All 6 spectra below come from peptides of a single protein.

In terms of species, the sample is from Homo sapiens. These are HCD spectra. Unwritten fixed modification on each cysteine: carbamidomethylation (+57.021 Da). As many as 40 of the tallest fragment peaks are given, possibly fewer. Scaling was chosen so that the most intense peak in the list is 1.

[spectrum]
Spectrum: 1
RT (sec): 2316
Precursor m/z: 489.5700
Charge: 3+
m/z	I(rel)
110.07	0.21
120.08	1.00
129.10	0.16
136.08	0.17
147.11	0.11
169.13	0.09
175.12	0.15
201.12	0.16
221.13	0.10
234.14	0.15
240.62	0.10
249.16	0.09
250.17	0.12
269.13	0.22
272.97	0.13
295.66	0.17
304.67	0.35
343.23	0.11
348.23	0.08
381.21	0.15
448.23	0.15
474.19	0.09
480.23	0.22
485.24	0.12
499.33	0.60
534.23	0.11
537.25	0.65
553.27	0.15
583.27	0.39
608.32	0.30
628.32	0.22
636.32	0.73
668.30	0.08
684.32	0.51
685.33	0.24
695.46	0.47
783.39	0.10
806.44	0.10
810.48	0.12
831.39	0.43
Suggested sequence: RHADGVFTSDFSK - confident
Ion assignments: H immonium (110.07) | F immonium (120.08) | y1-H2O (129.10) | y1 (147.11) | y2 (234.14) | b4^2 (240.62) | b5^2 (269.13) | y3 (381.21) | b4 (480.23) | b5 (537.25) | y5 (583.27) | a6 (608.32) | b6 (636.32) | y6 (684.32) | b7 (783.39) | y7 (831.39)

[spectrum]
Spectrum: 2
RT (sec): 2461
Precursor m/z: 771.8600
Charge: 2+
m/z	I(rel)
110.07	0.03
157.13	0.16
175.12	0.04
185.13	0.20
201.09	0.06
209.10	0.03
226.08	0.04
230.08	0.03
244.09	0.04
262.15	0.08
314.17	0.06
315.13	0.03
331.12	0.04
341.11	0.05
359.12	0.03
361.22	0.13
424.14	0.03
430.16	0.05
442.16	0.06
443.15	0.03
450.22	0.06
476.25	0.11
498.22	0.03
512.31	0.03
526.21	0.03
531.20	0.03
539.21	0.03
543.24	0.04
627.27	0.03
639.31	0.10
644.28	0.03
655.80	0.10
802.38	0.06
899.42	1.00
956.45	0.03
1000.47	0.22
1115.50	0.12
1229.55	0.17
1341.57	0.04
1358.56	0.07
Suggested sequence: LAENDTPYYDVSR - fairly confident
Ion assignments: a2 (157.13) | y1 (175.12) | b2 (185.13) | internal AE (201.09) | internal EN-H2O (226.08) | internal ND (230.08) | internal EN (244.09) | y2 (262.15) | b3 (314.17) | internal AEN (315.13) | internal NDT (331.12) | internal END-H2O (341.11) | internal END (359.12) | y3 (361.22) | internal AEND (430.16) | y7^2 (450.22) | y4 (476.25) | b5-NH3 (526.21) | internal PYYD (539.21) | b5 (543.24) | y5 (639.31) | b6 (644.28) | y6 (802.38) | y7 (899.42) | y8 (1000.47) | y9 (1115.50) | y10 (1229.55) | y11-NH3 (1341.57)

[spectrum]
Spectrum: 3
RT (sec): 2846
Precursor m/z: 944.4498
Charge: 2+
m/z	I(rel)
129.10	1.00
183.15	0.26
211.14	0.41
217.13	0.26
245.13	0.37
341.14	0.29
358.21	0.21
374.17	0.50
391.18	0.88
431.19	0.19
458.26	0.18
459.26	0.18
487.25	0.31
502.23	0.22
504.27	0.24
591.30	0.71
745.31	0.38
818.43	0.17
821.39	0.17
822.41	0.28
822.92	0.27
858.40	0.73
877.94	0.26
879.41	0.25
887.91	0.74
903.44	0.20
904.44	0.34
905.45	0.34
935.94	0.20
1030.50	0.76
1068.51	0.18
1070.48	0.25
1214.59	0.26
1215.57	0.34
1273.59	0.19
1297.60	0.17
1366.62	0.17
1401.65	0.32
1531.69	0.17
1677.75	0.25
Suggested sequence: IPFEGANEPDQVSLKED - confident
Ion assignments: a2 (183.15) | b2 (211.14) | internal PF-CO (217.13) | internal PF (245.13) | internal NEP (341.14) | b3 (358.21) | internal PFE (374.17) | y3 (391.18) | internal PFEG (431.19) | internal SLKE (458.26) | a4 (459.26) | b4 (487.25) | y4 (504.27) | y5 (591.30) | y7 (818.43) | b8 (858.40) | b16^2 (877.94) | y16^2 (887.91) | prec-NH3^2 (935.94) | y9 (1030.50) | b10 (1070.48) | y11 (1273.59) | b12 (1297.60) | b13-H2O (1366.62) | y13 (1401.65) | y15 (1677.75)

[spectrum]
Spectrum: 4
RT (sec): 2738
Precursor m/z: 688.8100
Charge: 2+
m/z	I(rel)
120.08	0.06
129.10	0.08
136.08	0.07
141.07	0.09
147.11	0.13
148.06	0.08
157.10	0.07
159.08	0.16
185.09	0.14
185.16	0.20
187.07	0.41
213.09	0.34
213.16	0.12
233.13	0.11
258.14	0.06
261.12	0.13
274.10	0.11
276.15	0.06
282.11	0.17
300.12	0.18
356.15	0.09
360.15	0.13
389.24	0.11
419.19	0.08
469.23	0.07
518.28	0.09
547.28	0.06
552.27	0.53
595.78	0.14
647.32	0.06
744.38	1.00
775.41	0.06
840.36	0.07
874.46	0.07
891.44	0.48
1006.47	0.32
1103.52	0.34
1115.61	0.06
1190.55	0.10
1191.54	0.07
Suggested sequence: GESPDFPEELEK - fairly confident
Ion assignments: F immonium (120.08) | y1-H2O (129.10) | y1 (147.11) | internal SP-CO (157.10) | a2 (159.08) | internal SP (185.09) | b2 (187.07) | internal PD (213.09) | y2-H2O (258.14) | b3 (274.10) | y2 (276.15) | internal SPD-H2O (282.11) | internal SPD (300.12) | internal PEE (356.15) | internal PDF (360.15) | y3 (389.24) | internal PEEL (469.23) | y4 (518.28) | y9^2 (552.27) | y10^2 (595.78) | y5 (647.32) | y6 (744.38) | y7 (891.44) | y8 (1006.47) | y9 (1103.52) | y10 (1190.55)

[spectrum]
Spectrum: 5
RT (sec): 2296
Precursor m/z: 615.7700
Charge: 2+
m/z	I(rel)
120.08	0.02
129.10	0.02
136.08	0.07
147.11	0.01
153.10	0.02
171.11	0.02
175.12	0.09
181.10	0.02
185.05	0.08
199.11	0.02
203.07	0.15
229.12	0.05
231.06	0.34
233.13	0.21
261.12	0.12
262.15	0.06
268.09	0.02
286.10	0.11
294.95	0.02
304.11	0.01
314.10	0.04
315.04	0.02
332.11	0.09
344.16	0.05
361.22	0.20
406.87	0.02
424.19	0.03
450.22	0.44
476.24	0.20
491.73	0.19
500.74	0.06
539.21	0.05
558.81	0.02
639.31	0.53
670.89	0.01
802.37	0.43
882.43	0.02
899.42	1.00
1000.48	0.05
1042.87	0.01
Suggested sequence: N(+0.98)DTPYYDVSR - fairly confident
Ion assignments: Y immonium (136.08) | internal TP-CO (171.11) | y1 (175.12) | internal TP-H2O (181.10) | internal TP (199.11) | a2 (203.07) | b2 (231.06) | internal PY-CO (233.13) | internal PY (261.12) | y2 (262.15) | a3 (304.11) | b3-H2O (314.10) | b3 (332.11) | y3 (361.22) | internal PYY (424.19) | y7^2 (450.22) | y4 (476.24) | y8-H2O^2 (491.73) | y8^2 (500.74) | internal PYYD (539.21) | y5 (639.31) | y6 (802.37) | y7 (899.42)

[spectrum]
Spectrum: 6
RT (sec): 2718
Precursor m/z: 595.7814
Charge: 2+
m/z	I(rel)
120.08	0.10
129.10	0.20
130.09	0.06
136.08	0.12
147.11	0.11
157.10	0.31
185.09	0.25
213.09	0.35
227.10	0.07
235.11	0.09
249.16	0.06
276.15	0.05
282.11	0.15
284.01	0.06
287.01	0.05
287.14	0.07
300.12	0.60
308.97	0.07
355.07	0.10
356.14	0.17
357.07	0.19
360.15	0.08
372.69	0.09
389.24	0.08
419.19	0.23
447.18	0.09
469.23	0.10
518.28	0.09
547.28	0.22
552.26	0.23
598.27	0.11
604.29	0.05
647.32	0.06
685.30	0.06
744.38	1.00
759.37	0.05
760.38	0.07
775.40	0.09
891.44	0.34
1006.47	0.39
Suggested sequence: SPDFPEELEK - confident
Ion assignments: F immonium (120.08) | y1-H2O (129.10) | y1-NH3 (130.09) | y1 (147.11) | a2 (157.10) | b2 (185.09) | internal PD (213.09) | internal PE (227.10) | y2 (276.15) | b3-H2O (282.11) | b3 (300.12) | internal PEE (356.14) | internal PDF (360.15) | y6^2 (372.69) | y3 (389.24) | a4 (419.19) | b4 (447.18) | internal PEEL (469.23) | y4 (518.28) | y9^2 (552.26) | internal PEELE (598.27) | y5 (647.32) | y6 (744.38) | y7 (891.44) | y8 (1006.47)

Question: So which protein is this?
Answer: VIP peptides (VIP, P01282).

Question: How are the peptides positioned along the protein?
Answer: IPFEGANEPDQVSLKED (41-57), LAENDTPYYDVSR (65-77), NDTPYYDVSR (68-77), RHADGVFTSDFSK (80-92), GESPDFPEELEK (159-170), SPDFPEELEK (161-170).

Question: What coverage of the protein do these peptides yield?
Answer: They cover 55 of 170 residues (32%).